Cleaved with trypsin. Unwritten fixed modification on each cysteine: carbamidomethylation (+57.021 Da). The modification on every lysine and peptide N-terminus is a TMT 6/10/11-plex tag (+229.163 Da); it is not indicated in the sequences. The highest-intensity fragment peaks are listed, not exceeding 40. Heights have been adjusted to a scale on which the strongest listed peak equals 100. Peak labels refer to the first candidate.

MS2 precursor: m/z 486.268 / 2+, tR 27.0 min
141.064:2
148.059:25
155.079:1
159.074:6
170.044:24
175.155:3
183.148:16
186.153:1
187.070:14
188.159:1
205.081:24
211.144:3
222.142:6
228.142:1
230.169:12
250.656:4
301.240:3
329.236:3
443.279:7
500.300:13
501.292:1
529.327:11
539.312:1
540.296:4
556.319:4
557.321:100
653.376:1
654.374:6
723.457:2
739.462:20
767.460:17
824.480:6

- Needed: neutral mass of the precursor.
  Take the m/z, subtract 1.00728, multiply what remains by 2, and you get 970.521 Da.

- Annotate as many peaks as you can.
  y1 +E 148.06; y2 +G 205.08; b1 +V 329.24; b2 +N 443.28; b3 +G 500.30; b4 +G 557.32; b5 +P 654.37; b6 +L 767.46; b7 +G 824.48; y2-H2O 187.07; b4-H2O 539.31; b4-NH3 540.30; a1 301.24; a4 529.33; a6 739.46; int. GP 155.08; int. PL-CO 183.15; int. PL 211.14; whole tag 230.17

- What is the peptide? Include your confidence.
  1. VNGGPLGE (confidence 99%)

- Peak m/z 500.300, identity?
  The peak at m/z 500.300 is assigned to b3, which represents the first 3 residues (VNG), charge 1+.